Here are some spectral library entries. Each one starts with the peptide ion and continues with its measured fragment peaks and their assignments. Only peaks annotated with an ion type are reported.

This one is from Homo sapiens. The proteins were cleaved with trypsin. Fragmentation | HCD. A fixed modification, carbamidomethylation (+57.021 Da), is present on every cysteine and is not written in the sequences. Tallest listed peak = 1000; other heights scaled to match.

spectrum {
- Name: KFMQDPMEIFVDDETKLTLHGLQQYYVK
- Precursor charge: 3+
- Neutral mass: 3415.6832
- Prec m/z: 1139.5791
> 120.082;161 [imm F]
> 129.103;683 [y1-H2O]
> 136.077;87 [imm Y]
> 147.114;112 [y1]
> 246.183;148 [y2]
> 276.171;125 [b2]
> 358.146;101 [int PME]
> 375.136;79 [int MQD]
> 407.220;96 [b3]
> 409.248;175 [y3]
> 518.244;80 [b4-NH3]
> 522.201;88 [int FMQD]
> 535.272;70 [b4]
> 572.312;136 [y4]
> 633.277;95 [b5-NH3]
> 650.301;1000 [b5]
> 828.420;94 [y6]
> 911.012;77 [y15++]
> 941.511;77 [y7]
> 968.514;111 [y16++]
> 998.536;417 [y8]
> 1004.173;116 [y25+++]
> 1007.434;165 [b8]
> 1026.022;80 [y17++]
> 1034.511;85 [b17++]
> 1096.872;98 [y27+++]
> 1120.520;233 [b9]
> 1133.579;192 [precursor-H2O+++]
> 1135.596;453 [y9]
> 1149.106;113 [y19++]
> 1149.600;185 [y19++ 13C]
> 1205.649;80 [y20++]
> 1210.093;125 [b20++]
> 1210.593;259 [b20++ 13C]
> 1248.678;187 [y10]
> 1267.580;95 [b10]
> 1349.733;247 [y11]
> 1366.671;98 [b11]
> 1375.687;75 [y23-NH3++]
> 1384.198;623 [y23++]
> 1441.735;128 [y24++]
> 1462.831;150 [y12]
> 1481.668;68 [b12]
> 1571.280;76 [y26++]
}
Match confidence: 99%